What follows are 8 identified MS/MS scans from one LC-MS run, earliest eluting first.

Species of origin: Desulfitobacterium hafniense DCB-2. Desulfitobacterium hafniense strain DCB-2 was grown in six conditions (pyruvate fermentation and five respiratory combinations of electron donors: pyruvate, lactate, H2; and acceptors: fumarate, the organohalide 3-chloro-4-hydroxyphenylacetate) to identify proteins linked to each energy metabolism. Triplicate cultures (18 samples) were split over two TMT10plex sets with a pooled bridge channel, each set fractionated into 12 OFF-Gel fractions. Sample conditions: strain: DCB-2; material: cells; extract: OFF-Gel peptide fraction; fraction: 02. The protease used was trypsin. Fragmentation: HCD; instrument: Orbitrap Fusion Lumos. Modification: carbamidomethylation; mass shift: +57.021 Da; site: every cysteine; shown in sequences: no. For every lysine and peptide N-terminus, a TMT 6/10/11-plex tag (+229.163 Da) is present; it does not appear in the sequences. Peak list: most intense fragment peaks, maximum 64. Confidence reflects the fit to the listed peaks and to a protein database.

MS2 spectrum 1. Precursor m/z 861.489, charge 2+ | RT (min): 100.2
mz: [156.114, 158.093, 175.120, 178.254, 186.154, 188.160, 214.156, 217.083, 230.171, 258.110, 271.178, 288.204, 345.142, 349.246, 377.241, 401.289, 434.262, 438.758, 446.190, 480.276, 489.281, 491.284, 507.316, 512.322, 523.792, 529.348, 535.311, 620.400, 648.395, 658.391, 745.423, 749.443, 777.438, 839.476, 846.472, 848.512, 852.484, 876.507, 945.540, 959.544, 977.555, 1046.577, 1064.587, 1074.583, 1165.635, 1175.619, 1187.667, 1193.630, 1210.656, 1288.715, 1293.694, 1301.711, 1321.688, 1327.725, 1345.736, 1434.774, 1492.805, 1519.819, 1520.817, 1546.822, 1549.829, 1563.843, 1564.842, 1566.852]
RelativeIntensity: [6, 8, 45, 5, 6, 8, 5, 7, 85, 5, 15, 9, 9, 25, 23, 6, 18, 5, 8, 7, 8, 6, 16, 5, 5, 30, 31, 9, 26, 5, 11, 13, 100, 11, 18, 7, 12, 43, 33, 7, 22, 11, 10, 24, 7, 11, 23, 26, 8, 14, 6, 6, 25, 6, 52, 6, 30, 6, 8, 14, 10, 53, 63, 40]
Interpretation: FGTLEVTSEQIIR
ID confidence: firm
Species: Desulfitobacterium hafniense
Labelled peaks: 158.093 (y1-NH3), 175.120 (y1), 217.083 (int SE), 230.171 (cleaved tag), 258.110 (int EQ), 271.178 (y2-NH3), 288.204 (y2), 345.142 (int SEQ), 349.246 (a1), 377.241 (b1), 401.289 (y3), 434.262 (b2), 446.190 (int TSEQ), 507.316 (a3), 512.322 (y4-NH3), 529.348 (y4), 535.311 (b3), 620.400 (a4), 648.395 (b4), 658.391 (y5), 745.423 (y6), 749.443 (a5), 777.438 (b5), 846.472 (y7), 848.512 (a6), 852.484 (parent-H2O(2+)), 876.507 (b6), 945.540 (y8), 959.544 (b7-H2O), 977.555 (b7), 1046.577 (b8-H2O), 1064.587 (b8), 1074.583 (y9), 1165.635 (a9), 1175.619 (b9-H2O), 1187.667 (y10), 1193.630 (b9), 1288.715 (y11), 1293.694 (a10), 1321.688 (b10), 1327.725 (y12-H2O), 1345.736 (y12), 1434.774 (b11)

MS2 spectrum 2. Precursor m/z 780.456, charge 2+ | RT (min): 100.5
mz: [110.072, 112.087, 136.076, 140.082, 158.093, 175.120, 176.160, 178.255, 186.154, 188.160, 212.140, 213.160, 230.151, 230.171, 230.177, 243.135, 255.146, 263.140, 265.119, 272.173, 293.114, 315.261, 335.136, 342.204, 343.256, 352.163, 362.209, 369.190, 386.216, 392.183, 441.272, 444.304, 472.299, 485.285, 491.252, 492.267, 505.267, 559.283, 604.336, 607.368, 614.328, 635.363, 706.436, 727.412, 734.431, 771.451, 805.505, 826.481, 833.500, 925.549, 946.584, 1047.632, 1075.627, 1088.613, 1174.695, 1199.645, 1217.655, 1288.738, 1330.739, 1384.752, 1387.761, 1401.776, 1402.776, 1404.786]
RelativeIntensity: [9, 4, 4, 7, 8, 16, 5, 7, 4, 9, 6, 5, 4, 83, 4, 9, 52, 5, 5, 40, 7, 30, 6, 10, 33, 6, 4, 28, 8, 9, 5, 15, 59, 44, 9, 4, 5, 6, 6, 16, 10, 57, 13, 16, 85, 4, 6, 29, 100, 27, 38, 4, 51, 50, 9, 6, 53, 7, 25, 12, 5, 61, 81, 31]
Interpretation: LEYVVIEVNPR
ID confidence: firm
Species: Desulfitobacterium hafniense
Labelled peaks: 112.087 (imm R-NH3), 136.076 (imm Y), 158.093 (y1-NH3), 175.120 (y1), 213.160 (int VI), 230.171 (cleaved tag), 243.135 (int IE), 255.146 (y2-NH3), 263.140 (int YV), 265.119 (int EY-CO), 272.173 (y2), 293.114 (int EY), 315.261 (a1), 342.204 (int VIE), 343.256 (b1), 362.209 (int YVV), 369.190 (y3-NH3), 386.216 (y3), 392.183 (int EYV), 441.272 (int VVIE), 444.304 (a2), 472.299 (b2), 485.285 (y4), 491.252 (int EYVV), 607.368 (a3), 614.328 (y5), 635.363 (b3), 706.436 (a4), 727.412 (y6), 734.431 (b4), 771.451 (parent-H2O(2+)), 805.505 (a5), 826.481 (y7), 833.500 (b5), 925.549 (y8), 946.584 (b6), 1047.632 (a7), 1075.627 (b7), 1088.613 (y9), 1174.695 (b8), 1199.645 (y10-H2O), 1217.655 (y10), 1288.738 (b9)

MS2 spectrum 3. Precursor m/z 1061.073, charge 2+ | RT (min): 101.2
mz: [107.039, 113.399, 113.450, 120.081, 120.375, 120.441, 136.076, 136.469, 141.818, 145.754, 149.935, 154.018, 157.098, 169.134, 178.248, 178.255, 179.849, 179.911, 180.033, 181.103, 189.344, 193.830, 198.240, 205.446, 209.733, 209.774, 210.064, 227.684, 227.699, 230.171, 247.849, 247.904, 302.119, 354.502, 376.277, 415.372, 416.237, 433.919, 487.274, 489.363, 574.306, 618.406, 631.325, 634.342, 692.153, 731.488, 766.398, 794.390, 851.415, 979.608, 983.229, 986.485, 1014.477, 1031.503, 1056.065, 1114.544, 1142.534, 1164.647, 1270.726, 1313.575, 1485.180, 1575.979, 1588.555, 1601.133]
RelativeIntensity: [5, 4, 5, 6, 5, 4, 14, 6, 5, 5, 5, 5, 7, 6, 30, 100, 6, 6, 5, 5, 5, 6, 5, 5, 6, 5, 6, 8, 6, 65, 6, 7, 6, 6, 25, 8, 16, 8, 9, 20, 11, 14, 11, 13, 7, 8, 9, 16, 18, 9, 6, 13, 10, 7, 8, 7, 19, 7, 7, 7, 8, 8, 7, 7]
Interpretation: GEASGYGYQFTIELK
ID confidence: firm
Species: Desulfitobacterium hafniense
Labelled peaks: 120.081 (imm F), 136.076 (imm Y), 230.171 (cleaved tag), 376.277 (y1), 416.237 (b2), 487.274 (b3), 489.363 (y2), 574.306 (b4), 618.406 (y3), 631.325 (b5), 731.488 (y4), 766.398 (a6), 794.390 (b6), 851.415 (b7), 979.608 (y6), 986.485 (a8), 1014.477 (b8), 1114.544 (a9), 1142.534 (b9), 1270.726 (y8)

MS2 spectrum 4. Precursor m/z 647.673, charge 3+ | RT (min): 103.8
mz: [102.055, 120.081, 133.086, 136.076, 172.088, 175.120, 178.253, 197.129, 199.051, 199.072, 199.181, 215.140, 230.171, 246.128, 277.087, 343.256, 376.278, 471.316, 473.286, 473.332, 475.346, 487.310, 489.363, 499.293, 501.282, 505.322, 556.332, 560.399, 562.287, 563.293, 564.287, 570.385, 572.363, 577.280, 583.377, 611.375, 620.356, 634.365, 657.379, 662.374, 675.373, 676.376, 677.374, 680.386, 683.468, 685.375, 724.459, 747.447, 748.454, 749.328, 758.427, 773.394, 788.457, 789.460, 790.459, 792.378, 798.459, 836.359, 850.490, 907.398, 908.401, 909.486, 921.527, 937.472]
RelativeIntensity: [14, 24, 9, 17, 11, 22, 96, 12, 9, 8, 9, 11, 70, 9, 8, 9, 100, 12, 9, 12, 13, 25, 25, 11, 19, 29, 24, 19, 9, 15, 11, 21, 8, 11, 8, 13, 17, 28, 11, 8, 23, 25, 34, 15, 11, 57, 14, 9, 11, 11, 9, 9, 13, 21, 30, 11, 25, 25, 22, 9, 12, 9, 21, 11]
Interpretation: YLSSLGALASGDELCR
ID confidence: good
Species: Desulfitobacterium hafniense
Labelled peaks: 102.055 (imm E), 136.076 (imm Y), 175.120 (y1), 230.171 (cleaved tag), 577.280 (y4), 662.374 (b4-H2O), 680.386 (b4), 749.328 (y6), 836.359 (y7), 850.490 (b6), 907.398 (y8), 921.527 (b7)

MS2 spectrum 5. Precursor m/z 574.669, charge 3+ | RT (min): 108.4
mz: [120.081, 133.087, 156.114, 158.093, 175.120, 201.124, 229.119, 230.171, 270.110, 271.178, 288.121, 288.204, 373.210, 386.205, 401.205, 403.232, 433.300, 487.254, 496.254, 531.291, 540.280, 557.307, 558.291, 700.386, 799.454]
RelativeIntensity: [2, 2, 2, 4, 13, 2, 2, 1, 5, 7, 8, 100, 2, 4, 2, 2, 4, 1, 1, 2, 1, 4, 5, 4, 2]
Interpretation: GGLQDVFETIGK
ID confidence: good
Species: Desulfitobacterium hafniense
Labelled peaks: 120.081 (imm F), 230.171 (cleaved tag), 433.300 (y2), 700.386 (b5), 799.454 (b6)

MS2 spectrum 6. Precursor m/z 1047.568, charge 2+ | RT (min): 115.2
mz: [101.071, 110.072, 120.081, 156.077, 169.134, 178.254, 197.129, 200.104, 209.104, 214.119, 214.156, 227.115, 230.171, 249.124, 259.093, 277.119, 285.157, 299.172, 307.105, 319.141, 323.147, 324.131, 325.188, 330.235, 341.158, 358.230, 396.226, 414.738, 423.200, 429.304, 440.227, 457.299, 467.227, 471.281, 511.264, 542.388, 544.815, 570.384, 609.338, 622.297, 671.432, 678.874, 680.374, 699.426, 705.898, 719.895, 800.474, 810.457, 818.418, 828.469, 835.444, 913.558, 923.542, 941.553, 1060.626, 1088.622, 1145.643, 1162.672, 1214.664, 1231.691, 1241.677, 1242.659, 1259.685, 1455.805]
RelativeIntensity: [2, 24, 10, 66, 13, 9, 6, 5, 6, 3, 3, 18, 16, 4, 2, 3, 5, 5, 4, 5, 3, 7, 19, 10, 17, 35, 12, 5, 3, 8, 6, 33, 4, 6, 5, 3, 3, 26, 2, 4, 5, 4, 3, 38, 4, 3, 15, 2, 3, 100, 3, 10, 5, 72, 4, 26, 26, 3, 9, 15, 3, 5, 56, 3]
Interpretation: QVLEEIFGNPVQAVNAH
ID confidence: firm
Species: Desulfitobacterium hafniense
Labelled peaks: 101.071 (imm Q), 110.072 (imm H), 120.081 (imm F), 156.077 (y1), 169.134 (int PV-CO), 197.129 (int PV), 200.104 (int QA), 209.104 (y2-H2O), 214.119 (int VN), 227.115 (y2), 230.171 (cleaved tag), 259.093 (int EE), 285.157 (int AVN), 299.172 (int VQA), 319.141 (int FGN), 323.147 (y3-H2O), 324.131 (y3-NH3), 325.188 (int PVQ), 330.235 (a1), 341.158 (y3), 358.230 (b1), 396.226 (int PVQA), 423.200 (y4-NH3), 429.304 (a2), 440.227 (y4), 457.299 (b2), 511.264 (y5), 542.388 (a3), 570.384 (b3), 609.338 (int PVQAVN), 622.297 (y6-NH3), 671.432 (a4), 699.426 (b4), 800.474 (a5), 810.457 (b5-H2O), 818.418 (y8-NH3), 828.469 (b5), 835.444 (y8), 913.558 (a6), 923.542 (b6-H2O), 941.553 (b6), 1060.626 (a7), 1088.622 (b7), 1145.643 (b8), 1231.691 (a9), 1241.677 (b9-H2O), 1242.659 (b9-NH3), 1259.685 (b9), 1455.805 (b11)

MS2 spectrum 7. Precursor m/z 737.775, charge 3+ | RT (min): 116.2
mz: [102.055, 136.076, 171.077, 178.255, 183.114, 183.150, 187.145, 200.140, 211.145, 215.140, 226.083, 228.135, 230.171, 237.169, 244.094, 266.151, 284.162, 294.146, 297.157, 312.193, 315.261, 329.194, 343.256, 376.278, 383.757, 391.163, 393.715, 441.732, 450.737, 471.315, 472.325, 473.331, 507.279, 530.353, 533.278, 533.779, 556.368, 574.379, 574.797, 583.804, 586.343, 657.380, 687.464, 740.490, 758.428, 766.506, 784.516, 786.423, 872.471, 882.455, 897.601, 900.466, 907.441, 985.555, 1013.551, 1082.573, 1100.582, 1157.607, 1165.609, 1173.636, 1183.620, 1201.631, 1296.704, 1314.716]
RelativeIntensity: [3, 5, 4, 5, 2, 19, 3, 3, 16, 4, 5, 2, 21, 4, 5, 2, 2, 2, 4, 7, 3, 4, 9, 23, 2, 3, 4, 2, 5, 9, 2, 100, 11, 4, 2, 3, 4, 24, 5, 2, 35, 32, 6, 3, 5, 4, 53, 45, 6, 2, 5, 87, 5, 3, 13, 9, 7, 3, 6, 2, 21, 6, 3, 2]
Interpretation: IQDAENLSTLLPLTPK
ID confidence: firm
Species: Desulfitobacterium hafniense
Labelled peaks: 102.055 (imm E), 183.150 (int LP-CO), 187.145 (int TL-CO), 200.140 (int NL-CO), 211.145 (int LP), 215.140 (int TL), 228.135 (int NL), 230.171 (cleaved tag), 237.169 (y2(2+)), 244.094 (int QD), 312.193 (int PLT), 315.261 (a1), 343.256 (b1), 376.278 (y1), 383.757 (y5-H2O(2+)), 471.315 (b2), 473.331 (y2), 556.368 (y8(2+)), 574.379 (y3), 586.343 (b3), 657.380 (b4), 687.464 (y4), 758.428 (a5), 766.506 (y5-H2O), 784.516 (y5), 786.423 (b5), 872.471 (a6), 882.455 (b6-H2O), 897.601 (y6), 900.466 (b6), 985.555 (a7), 1013.551 (b7), 1082.573 (b8-H2O), 1100.582 (b8), 1173.636 (a9), 1183.620 (b9-H2O), 1201.631 (b9), 1296.704 (b10-H2O), 1314.716 (b10)

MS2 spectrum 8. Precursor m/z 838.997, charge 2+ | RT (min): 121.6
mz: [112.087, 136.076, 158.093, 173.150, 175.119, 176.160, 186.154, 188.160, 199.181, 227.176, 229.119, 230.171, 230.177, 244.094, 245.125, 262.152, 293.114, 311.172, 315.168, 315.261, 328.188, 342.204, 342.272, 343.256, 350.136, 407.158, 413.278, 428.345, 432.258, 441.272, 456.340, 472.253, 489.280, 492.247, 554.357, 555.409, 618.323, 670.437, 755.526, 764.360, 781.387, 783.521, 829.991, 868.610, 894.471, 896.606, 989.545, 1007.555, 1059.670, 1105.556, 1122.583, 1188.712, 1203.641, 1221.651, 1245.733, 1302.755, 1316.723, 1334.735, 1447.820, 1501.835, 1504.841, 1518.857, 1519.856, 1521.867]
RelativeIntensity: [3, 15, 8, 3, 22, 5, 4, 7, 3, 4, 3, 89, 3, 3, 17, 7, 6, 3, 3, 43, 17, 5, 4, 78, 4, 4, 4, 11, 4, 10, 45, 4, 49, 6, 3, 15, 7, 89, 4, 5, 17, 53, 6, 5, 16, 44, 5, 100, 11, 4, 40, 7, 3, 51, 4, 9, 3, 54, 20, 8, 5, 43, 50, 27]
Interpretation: LIVDLIYEGGISR
ID confidence: firm
Species: Desulfitobacterium hafniense
Labelled peaks: 112.087 (imm R-NH3), 136.076 (imm Y), 158.093 (y1-NH3), 175.119 (y1), 199.181 (int LI-CO), 227.176 (int LI), 229.119 (int DL), 230.171 (cleaved tag), 244.094 (int EGG), 245.125 (y2-NH3), 262.152 (y2), 293.114 (int YE), 315.168 (int GGIS), 315.261 (a1), 328.188 (int IVD), 342.204 (int DLI), 343.256 (b1), 350.136 (int YEG), 407.158 (int YEGG), 428.345 (a2), 432.258 (y4), 441.272 (int IVDL), 456.340 (b2), 472.253 (y5-NH3), 489.280 (y5), 555.409 (b3), 618.323 (y6), 670.437 (b4), 755.526 (a5), 764.360 (y7-NH3), 781.387 (y7), 783.521 (b5), 829.991 (parent-H2O(2+)), 868.610 (a6), 894.471 (y8), 896.606 (b6), 989.545 (y9-H2O), 1007.555 (y9), 1059.670 (b7), 1105.556 (y10-NH3), 1122.583 (y10), 1188.712 (b8), 1203.641 (y11-H2O), 1221.651 (y11), 1245.733 (b9), 1302.755 (b10), 1316.723 (y12-H2O), 1334.735 (y12)